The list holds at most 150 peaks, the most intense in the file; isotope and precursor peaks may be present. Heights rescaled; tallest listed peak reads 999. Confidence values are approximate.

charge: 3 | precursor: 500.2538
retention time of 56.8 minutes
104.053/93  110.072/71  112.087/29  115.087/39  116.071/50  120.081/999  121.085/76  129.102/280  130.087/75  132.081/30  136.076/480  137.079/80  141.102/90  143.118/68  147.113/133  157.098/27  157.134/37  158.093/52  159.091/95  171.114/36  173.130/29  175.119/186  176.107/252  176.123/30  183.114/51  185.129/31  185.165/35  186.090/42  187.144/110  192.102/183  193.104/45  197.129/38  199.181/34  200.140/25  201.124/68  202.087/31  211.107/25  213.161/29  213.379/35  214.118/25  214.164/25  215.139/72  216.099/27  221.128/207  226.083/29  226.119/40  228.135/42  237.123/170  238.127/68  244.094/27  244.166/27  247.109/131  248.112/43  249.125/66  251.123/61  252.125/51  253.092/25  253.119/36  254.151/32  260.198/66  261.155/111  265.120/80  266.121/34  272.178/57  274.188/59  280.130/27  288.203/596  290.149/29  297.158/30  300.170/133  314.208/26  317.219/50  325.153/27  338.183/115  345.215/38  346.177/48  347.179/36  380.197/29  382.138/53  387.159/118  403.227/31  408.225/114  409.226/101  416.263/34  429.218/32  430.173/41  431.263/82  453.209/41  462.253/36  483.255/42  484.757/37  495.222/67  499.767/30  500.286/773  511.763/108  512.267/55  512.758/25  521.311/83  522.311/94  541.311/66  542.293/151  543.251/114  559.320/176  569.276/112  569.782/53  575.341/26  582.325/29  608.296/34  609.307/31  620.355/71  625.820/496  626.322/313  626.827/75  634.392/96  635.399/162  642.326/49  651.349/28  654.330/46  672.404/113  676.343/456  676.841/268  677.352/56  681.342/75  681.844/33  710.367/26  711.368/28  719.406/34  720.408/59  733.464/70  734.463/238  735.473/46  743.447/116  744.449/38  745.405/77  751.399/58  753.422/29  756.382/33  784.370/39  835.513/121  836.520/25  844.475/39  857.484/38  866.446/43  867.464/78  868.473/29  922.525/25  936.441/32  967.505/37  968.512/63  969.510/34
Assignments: 175.119 -> y1 +R | 288.203 -> y2 +L | 416.263 -> y3 +Q | 620.355 -> y5 +GF | 751.399 -> y6 +M | 511.763 -> y8++ +RD | 569.276 -> y9++ +D | 625.820 -> y10++ +I | 676.343 -> y11++ +T | 249.125 -> b2 +FT | 936.441 -> b8 | 158.093 -> y1-NH3 | 221.128 -> a2 | 104.053 -> Imm-M | 112.087 -> Imm-R-NH3 | 120.081 -> Imm-F | 121.085 -> Imm-F isotope | 176.123 -> y1 isotope | 512.267 -> y8++ isotope | 569.782 -> y9++ isotope | 626.322 -> y10++ isotope | 626.827 -> y10++ 2nd isotope | 676.841 -> y11++ isotope
Leading candidate: FTIDRDMGFQLR
Confidence: confident
Modified residues: none | Formula: C66H103N19O19S | Precursor error: -0.2 ppm | Explained intensity: 33% | Cleavages seen: 10 of 11 | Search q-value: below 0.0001
Likely interfering peptide: LWENVNALQNGLK (3+), giving 147.113 -> y1 | 260.198 -> y2 | 300.170 -> b2 | 317.219 -> y3 | 431.263 -> y4 | 559.320 -> y5 | 642.326 -> b5 | 672.404 -> y6 | 743.447 -> y7 | 857.484 -> y8

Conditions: The sample was prepared from Maribacter sp. MAR_2009_72. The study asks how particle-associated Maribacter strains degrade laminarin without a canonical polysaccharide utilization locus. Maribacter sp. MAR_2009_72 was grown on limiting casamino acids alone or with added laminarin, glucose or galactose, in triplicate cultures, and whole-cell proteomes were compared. The sample: strain: MAR_2009_72 (DSM 29384); material: cells; medium: HaHa_100V with 0.3 g/L casamino acids; treatment: galactose; dose: 2 g/L; time: harvest at OD600 0.25. The digest was prepared with trypsin. Recorded with HCD fragmentation (instrument: Q Exactive HF).